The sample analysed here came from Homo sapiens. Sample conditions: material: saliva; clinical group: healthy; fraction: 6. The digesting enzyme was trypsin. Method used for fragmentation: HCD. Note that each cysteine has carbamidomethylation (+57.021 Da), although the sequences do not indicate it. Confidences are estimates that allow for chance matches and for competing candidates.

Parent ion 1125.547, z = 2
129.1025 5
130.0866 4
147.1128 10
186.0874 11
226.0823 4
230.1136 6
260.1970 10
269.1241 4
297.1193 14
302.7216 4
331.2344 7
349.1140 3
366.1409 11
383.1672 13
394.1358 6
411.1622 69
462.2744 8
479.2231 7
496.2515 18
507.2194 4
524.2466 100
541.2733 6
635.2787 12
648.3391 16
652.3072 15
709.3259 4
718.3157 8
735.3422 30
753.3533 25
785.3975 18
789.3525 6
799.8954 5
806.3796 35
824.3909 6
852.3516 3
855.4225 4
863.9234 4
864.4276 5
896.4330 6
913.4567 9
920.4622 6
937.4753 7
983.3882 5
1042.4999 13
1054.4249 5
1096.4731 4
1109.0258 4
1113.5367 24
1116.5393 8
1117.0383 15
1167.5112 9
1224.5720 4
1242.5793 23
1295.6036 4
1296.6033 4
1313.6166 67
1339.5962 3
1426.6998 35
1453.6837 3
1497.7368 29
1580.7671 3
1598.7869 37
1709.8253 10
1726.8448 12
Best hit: [-17.0265]-QNANLQTAIAEAEQHGEMALK - 99%
Modifications: cyclisation to pyroglutamate on the N-terminus
Formula: C94H152N28O34S
Calculated mass: 2249.0746 Da
Intensity explained: 90%
Cleavages seen: 18 of 20
Observed mass: 2249.079 Da
Ion assignments: 129.1025: y1-H2O | 130.0866: y1-NH3 | 147.1128: y1 | 186.0874: internal NA | 226.0823: b2 | 230.1136: internal QT | 260.1970: y2 | 269.1241: a3 | 297.1193: b3 | 331.2344: y3 | 383.1672: a4 | 394.1358: b4-NH3 | 411.1622: b4 | 462.2744: y4 | 496.2515: a5 | 507.2194: b5-NH3 | 524.2466: b5 | 635.2787: b6-NH3 | 648.3391: y6 | 652.3072: b6 | 735.3422: b7-H2O | 753.3533: b7 | 785.3975: y7 | 799.8954: y15^2 | 806.3796: b8-H2O | 824.3909: b8 | 863.9234: y16^2 | 864.4276: y16^2 iso1 | 896.4330: y8-NH3 | 913.4567: y8 | 920.4622: y17^2 | 937.4753: b9 | 1042.4999: y9 | 1113.5367: y10 | 1116.5393: p-H2O^2 | 1117.0383: p-NH3^2 | 1224.5720: y11-H2O | 1242.5793: y11 | 1295.6036: y12-H2O | 1296.6033: y12-H2O iso1 | 1313.6166: y12 | 1426.6998: y13 | 1497.7368: y14 | 1580.7671: y15-H2O | 1598.7869: y15 | 1709.8253: y16-NH3 | 1726.8448: y16